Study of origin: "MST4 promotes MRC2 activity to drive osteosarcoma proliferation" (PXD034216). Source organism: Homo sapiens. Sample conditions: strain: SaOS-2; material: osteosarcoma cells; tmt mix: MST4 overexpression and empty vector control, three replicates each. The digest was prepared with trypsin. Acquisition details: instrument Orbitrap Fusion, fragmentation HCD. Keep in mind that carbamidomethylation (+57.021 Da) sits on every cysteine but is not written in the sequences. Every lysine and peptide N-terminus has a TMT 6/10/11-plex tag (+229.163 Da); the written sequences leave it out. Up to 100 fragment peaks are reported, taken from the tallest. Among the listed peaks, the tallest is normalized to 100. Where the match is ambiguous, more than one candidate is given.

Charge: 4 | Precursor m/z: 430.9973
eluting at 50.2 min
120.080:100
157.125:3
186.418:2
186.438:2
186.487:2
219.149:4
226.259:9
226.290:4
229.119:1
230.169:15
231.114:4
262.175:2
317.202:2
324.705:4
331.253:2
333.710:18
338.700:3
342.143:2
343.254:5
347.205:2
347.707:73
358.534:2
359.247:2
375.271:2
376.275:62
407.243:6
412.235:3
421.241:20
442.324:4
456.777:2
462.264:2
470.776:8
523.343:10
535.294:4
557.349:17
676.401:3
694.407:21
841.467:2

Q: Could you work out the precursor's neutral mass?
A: 1719.960 Da, found by subtracting 1.00728 from the m/z and multiplying the difference by 4.

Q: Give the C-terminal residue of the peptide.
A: Lysine, K.

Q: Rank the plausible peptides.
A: LVN[Deamidated]HFVEEFK (99%)

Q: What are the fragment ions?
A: imm(F) (120.08), b4++ (347.71), y1 (376.28), b4 (694.41), b5++ (421.24), b3 (557.35), whole tag (230.17), y2 (523.34), b6++ (470.78), b1 (343.25), b7++ (535.29), b2 (442.32), b4-H2O (676.40), b4-H2O++ (338.70), b5-H2O++ (412.24), b5 (841.47), b6-NH3++ (462.26), y1-NH3 (359.25), y2++ (262.18), internal-VE (229.12)